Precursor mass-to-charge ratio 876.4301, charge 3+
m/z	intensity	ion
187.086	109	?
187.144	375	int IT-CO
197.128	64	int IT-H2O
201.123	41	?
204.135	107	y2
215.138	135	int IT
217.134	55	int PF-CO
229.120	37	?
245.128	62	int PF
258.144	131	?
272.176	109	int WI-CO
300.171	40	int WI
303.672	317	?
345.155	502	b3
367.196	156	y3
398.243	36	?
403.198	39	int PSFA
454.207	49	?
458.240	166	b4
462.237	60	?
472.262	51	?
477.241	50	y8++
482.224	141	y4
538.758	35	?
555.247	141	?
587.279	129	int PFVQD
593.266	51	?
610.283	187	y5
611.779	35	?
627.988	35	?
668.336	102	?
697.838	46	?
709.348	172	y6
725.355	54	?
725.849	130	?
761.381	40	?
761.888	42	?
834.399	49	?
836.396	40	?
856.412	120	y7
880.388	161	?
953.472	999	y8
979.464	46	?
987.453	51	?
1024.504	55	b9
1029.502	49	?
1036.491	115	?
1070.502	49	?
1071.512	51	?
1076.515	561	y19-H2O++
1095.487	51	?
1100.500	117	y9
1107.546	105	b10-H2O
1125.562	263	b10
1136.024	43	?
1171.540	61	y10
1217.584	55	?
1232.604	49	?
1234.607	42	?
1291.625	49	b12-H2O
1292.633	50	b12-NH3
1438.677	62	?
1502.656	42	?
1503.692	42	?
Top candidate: SAWIITTHNTPSFAM(ox)PFVQDYGK
Assignment confidence: 0.90
Close rivals: none
Modifications: oxidation on M15; Molecular formula: C121H175N29O35S; Calculated monoisotopic mass: 2626.2526 Da; Intensity explained: 66%

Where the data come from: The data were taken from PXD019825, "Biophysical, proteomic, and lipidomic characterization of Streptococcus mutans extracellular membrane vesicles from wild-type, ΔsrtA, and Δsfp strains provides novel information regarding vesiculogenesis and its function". Sampled organism(s): Streptococcus mutans serotype C. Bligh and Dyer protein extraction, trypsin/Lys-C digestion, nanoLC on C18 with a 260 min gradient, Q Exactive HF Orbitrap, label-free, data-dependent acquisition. Experimental condition: material: cytoplasmic membrane; medium: Terleckyj defined medium; genotype: wild type. Protein digestion was performed with trypsin. Source instrument: Q Exactive HF.